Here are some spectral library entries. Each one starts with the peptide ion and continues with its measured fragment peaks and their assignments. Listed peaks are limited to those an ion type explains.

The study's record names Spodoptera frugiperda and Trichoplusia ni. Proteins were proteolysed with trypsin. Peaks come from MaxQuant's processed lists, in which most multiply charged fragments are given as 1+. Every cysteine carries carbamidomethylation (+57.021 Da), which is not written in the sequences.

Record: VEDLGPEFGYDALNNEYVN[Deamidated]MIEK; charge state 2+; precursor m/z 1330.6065
120.0807  7% imm. F; 127.0867  13% int(GP-CO); 129.1024  21% y1-H2O; 130.0862  15% y1-NH3; 136.0756  23% imm. Y;
147.1128  22% y1; 155.0813  25% int(GP); 199.1075  19% int(PE-CO); 201.1237  24% a2; 227.1025  77% int(PE);
229.1179  37% b2; 243.1339  9% int(IE); 245.0767  12% int(ED); 258.1448  37% y2-H2O; 276.1551  42% y2;
284.1237  44% int(GPE); 286.1403  14% int(DLG); 344.1450  100% b3; 374.1715  33% int(PEF); 389.2394  26% y3;
407.1550  9% int(NEY); 431.1909  19% int(GPEF); 483.1890  10% int(FGYD); 489.1997  8% int(N[Deamidated]MIE); 520.2827  36% y4;
635.3077  48% y5; 709.2819  16% int(PEFGYD); 734.3766  29% y6; 897.4395  33% y7; 1026.4846  14% y8;
1140.5278  16% y9; 1254.5603  44% y10; 1367.6469  25% y11; 1438.6965  32% y12; 1553.7111  28% y13;
1773.8040  38% y15; 1920.8662  9% y16
Assignment confidence: confident, 99%